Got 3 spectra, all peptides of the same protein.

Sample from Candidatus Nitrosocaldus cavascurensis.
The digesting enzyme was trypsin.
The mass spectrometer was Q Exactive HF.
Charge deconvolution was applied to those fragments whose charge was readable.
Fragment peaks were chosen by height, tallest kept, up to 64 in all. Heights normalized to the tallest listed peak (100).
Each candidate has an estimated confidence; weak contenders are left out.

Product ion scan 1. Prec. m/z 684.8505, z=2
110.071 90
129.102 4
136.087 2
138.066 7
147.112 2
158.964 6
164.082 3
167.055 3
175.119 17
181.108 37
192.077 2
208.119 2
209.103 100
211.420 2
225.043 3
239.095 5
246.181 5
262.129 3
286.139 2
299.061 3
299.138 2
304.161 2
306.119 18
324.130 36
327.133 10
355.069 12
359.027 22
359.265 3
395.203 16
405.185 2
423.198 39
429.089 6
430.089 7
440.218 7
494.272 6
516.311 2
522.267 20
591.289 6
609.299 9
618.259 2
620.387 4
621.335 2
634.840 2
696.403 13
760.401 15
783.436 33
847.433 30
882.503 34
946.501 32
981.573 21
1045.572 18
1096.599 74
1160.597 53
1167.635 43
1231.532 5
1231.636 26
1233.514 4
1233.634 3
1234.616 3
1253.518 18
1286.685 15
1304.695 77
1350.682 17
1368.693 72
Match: HADVVSPM(ox)LVER (prob. 0.99)
Fragment annotation:
110.07 → imm. H
175.12 → y1
181.11 → a2
209.10 → b2
286.14 → ADV internal
304.16 → y2
306.12 → b3-H2O
324.13 → b3
395.20 → a4
405.19 → b4-H2O
423.20 → b4
494.27 → a5
516.31 → y4
522.27 → b5
591.29 → b6-H2O
609.30 → b6
696.40 → y6-CH4SO
760.40 → y6
783.44 → y7-CH4SO
847.43 → y7
882.50 → y8-CH4SO
946.50 → y8
981.57 → y9-CH4SO
1045.57 → y9
1096.60 → y10-CH4SO
1160.60 → y10
1167.64 → y11-CH4SO
1231.64 → y11
1368.69 → prec

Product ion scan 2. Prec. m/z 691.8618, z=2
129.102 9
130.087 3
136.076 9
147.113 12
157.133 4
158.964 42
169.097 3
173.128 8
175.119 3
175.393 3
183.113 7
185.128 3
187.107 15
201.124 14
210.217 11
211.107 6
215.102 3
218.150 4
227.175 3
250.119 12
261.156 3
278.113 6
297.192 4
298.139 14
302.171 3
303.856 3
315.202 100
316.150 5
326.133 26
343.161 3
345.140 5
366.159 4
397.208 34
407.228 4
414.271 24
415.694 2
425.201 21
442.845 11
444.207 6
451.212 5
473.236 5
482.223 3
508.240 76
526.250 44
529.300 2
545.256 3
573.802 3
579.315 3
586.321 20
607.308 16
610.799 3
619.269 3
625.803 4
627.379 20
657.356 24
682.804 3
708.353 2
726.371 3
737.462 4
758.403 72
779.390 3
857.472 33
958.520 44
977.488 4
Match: (pyro)-QVDVTVTAGDVPAK (prob. 0.99)
Fragment annotation:
129.10 → y1-H2O
130.09 → y1-NH3
147.11 → y1
169.10 → PA internal
183.11 → a2
187.11 → VD-CO internal
201.12 → y2-NH3
211.11 → b2
215.10 → VD internal
218.15 → y2
297.19 → y3-H2O
298.14 → a3
302.17 → TVT internal
315.20 → y3
316.15 → DVT internal
326.13 → b3
343.16 → AGDV internal
345.14 → TAGD internal
397.21 → a4
414.27 → y4
425.20 → b4
508.24 → b5-H2O
526.25 → b5
529.30 → y5
586.32 → y6
607.31 → b6-H2O
657.36 → y7
708.35 → b7-H2O
726.37 → b7
758.40 → y8
779.39 → b8-H2O
857.47 → y9
958.52 → y10

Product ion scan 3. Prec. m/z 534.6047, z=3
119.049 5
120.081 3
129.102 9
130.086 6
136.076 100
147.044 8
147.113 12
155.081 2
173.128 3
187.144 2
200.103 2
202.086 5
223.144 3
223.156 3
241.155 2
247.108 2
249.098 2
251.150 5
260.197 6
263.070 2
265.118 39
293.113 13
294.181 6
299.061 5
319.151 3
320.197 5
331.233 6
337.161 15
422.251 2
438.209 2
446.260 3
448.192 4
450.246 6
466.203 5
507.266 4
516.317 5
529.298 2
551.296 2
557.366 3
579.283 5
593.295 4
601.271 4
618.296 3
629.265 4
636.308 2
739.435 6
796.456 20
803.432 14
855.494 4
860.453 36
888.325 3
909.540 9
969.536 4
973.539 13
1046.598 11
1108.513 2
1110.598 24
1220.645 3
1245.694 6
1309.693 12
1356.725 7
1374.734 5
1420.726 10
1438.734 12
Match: YEAQHLGPLM(ox)DALK (prob. 0.99)
Fragment annotation:
129.10 → y1-H2O
130.09 → y1-NH3
136.08 → imm. Y
147.11 → y1
155.08 → GP internal
200.10 → AQ internal
223.16 → HL-CO internal
251.15 → HL internal
260.20 → y2
263.07 → M(ox)D internal
265.12 → a2
293.11 → b2
331.23 → y3
337.16 → AQH internal
446.26 → y4
450.25 → AQHL internal
466.20 → EAQH internal
529.30 → y5-CH4SO
593.30 → y5
601.27 → a5
629.27 → b5
739.44 → y7-CH4SO
796.46 → y8-CH4SO
803.43 → y7
860.45 → y8
909.54 → y9-CH4SO
973.54 → y9
1046.60 → y10-CH4SO
1110.60 → y10
1220.65 → y11-H2O
1245.69 → y12-CH4SO
1309.69 → y12
1374.73 → y13-CH4SO
1420.73 → y13-H2O
1438.73 → y13

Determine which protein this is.
Phosphate/phosphite/phosphonate ABC transporter, periplasmic binding protein (NCAV_0018, A0A2K5ANJ4).

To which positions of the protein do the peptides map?
HADVVSPMLVER (106-117), QVDVTVTAGDVPAK (216-229), YEAQHLGPLMDALK (295-308).

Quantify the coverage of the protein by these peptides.
In residues: 40 of 318, or 13%.